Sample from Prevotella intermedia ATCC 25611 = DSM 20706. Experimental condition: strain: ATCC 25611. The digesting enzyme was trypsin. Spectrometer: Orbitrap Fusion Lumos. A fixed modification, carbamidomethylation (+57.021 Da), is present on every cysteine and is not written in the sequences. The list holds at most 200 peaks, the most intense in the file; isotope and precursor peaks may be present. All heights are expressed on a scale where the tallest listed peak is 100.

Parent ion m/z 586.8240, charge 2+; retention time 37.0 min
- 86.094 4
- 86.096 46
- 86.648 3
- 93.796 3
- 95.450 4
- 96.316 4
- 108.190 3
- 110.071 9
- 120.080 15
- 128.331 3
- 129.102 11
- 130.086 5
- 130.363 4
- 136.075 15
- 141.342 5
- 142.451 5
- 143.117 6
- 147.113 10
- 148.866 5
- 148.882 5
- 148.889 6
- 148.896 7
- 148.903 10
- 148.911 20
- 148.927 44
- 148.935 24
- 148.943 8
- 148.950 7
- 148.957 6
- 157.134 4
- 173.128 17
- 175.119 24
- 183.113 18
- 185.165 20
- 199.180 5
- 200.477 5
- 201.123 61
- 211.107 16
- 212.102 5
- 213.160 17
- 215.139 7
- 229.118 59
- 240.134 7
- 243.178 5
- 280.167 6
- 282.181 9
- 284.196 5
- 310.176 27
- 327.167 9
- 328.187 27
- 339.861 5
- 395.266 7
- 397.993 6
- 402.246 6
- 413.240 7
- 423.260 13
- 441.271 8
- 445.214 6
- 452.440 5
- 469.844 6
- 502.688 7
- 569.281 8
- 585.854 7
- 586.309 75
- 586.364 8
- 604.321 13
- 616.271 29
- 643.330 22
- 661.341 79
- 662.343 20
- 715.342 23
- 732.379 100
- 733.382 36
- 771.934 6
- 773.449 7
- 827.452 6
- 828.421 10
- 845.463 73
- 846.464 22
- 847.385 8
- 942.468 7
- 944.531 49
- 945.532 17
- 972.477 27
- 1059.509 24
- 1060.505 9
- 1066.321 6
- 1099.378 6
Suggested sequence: EVVLAGW(ox)VQR
Confidence: 0.90
Could also be: none in contention
Modifications: oxidation on W7
Matched intensity: 57%
Bonds covered: 7 of 9
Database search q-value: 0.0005
From protein: Aspartate--tRNA ligase (aspS, A0A2D3NFK7)
Residues: 18-27
Species: Prevotella intermedia
Observed mass: 1171.633 Da
Explained peaks: Imm-L/I 86.096 | y1 175.119 | internal-VL-CO 185.165 | a2 201.123 | b2-H2O 211.107 | internal-VL 213.160 | b2 229.118 | internal-VLA 284.196 | b3-H2O 310.176 | b3 328.187 | y3 402.246 | b4-H2O 423.260 | b4 441.271 | y4-H2O 586.309 | y4 604.321 | y5 661.341 | y5 isotope 662.343 | y6 732.379 | y6 isotope 733.382 | y7 845.463 | y7 isotope 846.464 | y8 944.531 | y8 isotope 945.532